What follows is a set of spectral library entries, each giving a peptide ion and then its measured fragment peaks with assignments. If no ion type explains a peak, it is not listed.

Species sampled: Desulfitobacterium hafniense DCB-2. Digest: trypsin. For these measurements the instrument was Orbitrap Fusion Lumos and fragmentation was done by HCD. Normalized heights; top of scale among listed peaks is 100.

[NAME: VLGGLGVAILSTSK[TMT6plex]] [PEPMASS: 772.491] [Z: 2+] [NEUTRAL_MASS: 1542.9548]
   peak_mz          I        Ion
   157.098          6 internal GV
   171.113          9 internal LG
   185.129          6 internal AI
   185.166         19         a2
   213.160         16         b2
   228.135         42 internal LGG
   230.171         38    tag ion
   270.182         10         b3
   285.157         20 internal GGLG
   299.209         13         a4
   327.204         18         b4
   341.220         13 internal LGGL
   376.278         28         y1
   412.294          9         a5
   440.290          5         b5
   463.311         40         y2
   469.315         19         a6
   479.300          8     b6-H2O
   497.311         13         b6
   564.359         41         y3
   649.406          8     b8-H2O
   651.391        100         y4
   746.464          8     y5-H2O
   764.475         90         y5
   877.561         56         y6
   948.598         86         y7
  1047.668         13         y8
  1104.689         32         y9
  1331.813          7        y12
Confidence: very strong

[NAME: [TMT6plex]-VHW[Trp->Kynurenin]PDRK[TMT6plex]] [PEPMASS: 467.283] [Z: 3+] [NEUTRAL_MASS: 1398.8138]
   peak_mz          I        Ion
   110.072         21      imm H
   230.172        100    tag ion
   233.654          7       b2²⁺
   266.694         11       y2²⁺
   301.246         16         a1
   328.692          4       b3²⁺
   329.241         30         b1
   364.221          3   y4-NH3²⁺
   372.735          4       y4²⁺
   376.279         15         y1
   438.306          4         a2
   459.259          9   y5-NH3²⁺
   515.355          9     y2-NH3
   532.381          3         y2
   536.303          7       y6²⁺
   630.382          8     y3-NH3
   656.377          8         b3
   727.435         25     y4-NH3
   744.462          7         y4
   868.457          4         b5
   917.509          4     y5-NH3
Confidence: strong

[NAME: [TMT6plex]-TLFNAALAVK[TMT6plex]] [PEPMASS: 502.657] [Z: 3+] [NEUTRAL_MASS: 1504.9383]
   peak_mz          I        Ion
   120.081         19      imm F
   143.119          5 internal AV-CO
   157.134          9 internal AL-CO
   171.114          1 internal AV
   185.130          8 internal AL
   230.172         20    tag ion
   256.167          2 internal AAL
   262.120          7 internal FN
   303.225          2         a1
   331.220         11         b1
   359.252          2     y1-NH3
   376.278         70         y1
   416.310          5         a2
   426.294          2     b2-H2O
   444.305         48         b2
   475.347         70         y2
   528.374          1     y3-H2O
   546.385         74         y3
   563.379          5         a3
   591.374         45         b3
   659.470         30         y4
   677.423          9         a4
   687.410          1     b4-H2O
   705.418        100         b4
   730.507          5         y5
   748.460         14         a5
   776.455         64         b5
   819.498          8         a6
   830.467          3     b6-NH3
   847.492         55         b6
   960.578          3         b7
  1031.615          1         b8
Confidence: very strong

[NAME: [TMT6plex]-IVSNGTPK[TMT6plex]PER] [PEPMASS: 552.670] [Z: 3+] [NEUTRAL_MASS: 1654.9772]
   peak_mz          I        Ion
   158.094          5     y1-NH3
   175.121         55         y1
   199.110          7 internal TP
   202.085          3 internal SN
   227.105          9 internal PE
   230.173        100    tag ion
   287.138          3     y2-NH3
   315.263         25         a1
   343.259         43         b1
   384.193         23     y3-NH3
   401.219         23         y3
   414.333          4         a2
   419.758          3   y5-NH3²⁺
   427.329          3 internal PK[TMT6plex]-CO
   428.272         18       y5²⁺
   442.329         25         b2
   455.324         13 internal PK[TMT6plex]
   507.307          4       y7²⁺
   511.351          6     b3-H2O
   529.362         13         b3
   546.670          4 parent-H2O³⁺
   547.003         13 parent-NH3³⁺
   607.846          7       y9²⁺
   628.401          8       b8²⁺
   628.902         10   b8²⁺ M+1
   643.406          7         b4
   657.380         12      y10²⁺
   657.882         16  y10²⁺ M+1
   681.422          3 internal PK[TMT6plex]PE
   700.428         14         b5
   773.482          4         a6
   801.476          8         b6
   838.509          7     y5-NH3
   855.535         12         y5
  1013.605          3         y7
Confidence: very strong